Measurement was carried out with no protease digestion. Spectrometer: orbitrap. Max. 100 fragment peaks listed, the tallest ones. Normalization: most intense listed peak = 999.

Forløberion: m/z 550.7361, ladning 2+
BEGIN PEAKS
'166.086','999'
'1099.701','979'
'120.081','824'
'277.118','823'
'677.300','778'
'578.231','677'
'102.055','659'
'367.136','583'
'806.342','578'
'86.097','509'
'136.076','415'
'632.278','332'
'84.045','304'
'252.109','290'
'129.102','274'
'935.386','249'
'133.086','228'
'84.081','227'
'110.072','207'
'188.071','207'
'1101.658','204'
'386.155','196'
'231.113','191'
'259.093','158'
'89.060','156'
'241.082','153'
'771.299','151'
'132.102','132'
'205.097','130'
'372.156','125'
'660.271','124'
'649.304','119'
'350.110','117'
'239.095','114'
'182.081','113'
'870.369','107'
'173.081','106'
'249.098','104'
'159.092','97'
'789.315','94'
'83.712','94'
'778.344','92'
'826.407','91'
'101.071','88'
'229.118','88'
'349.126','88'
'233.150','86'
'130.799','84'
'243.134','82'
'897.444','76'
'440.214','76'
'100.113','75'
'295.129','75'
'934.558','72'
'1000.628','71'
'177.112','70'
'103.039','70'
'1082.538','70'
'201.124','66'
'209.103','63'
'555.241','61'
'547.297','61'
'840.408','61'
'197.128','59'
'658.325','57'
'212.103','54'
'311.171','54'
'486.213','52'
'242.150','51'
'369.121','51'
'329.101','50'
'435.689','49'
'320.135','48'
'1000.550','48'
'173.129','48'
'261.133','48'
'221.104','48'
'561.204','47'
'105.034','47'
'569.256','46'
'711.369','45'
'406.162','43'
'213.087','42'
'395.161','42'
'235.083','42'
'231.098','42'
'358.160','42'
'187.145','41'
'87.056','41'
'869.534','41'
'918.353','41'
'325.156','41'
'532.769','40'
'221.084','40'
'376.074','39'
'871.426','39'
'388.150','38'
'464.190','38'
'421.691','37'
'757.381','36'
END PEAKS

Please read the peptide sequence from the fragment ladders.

With m/z 550.7361 and charge 2+, the precursor has a neutral mass of 1099.458 Da.

b ions read from the N-terminal end; the starting point is a proton (1.007):
b2 252.109: +251.102 = a gap (could be H + N, in either order)
b3 367.136: +115.027 = D
b4 464.190: +97.054 = P
b5 578.231: +114.041 = N
b6 677.300: +99.069 = V
b7 806.342: +129.042 = E
b8 935.386: +129.044 = E
Last b ion to whole peptide (MH+, less water): 147.07 = F

From these steps alone: {251.102}DPNVEEF.

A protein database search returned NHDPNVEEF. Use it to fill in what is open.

NH weighs 251.102, for the gap of 251.102.
The peptide's calculated mass is 1099.457 Da.

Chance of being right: 99%
Assigned peaks:
* 84.05 = Imm-E-H2O
* 87.06 = a1
* 102.06 = Imm-E
* 110.07 = Imm-H
* 120.08 = Imm-F
* 166.09 = y1
* 201.12 = VE-CO internal
* 212.10 = PN internal
* 213.09 = DP internal
* 229.12 = VE internal
* 231.10 = EE-CO internal
* 235.08 = b2-NH3
* 241.08 = EE-H2O internal
* 252.11 = b2
* 259.09 = EE internal
* 277.12 = y2-H2O
* 295.13 = y2
* 311.17 = PNV internal
* 349.13 = b3-H2O
* 350.11 = b3-NH3
* 358.16 = VEE internal
* 367.14 = b3
* 395.16 = b7-NH3++
* 406.16 = y3-H2O
* 440.21 = PNVE internal
* 464.19 = b4
* 561.20 = b5-NH3
* 569.26 = PNVEE internal
* 578.23 = b5
* 649.30 = a6
* 660.27 = b6-NH3
* 677.30 = b6
* 778.34 = a7
* 789.32 = b7-NH3
* 806.34 = b7
* 918.35 = b8-NH3
* 935.39 = b8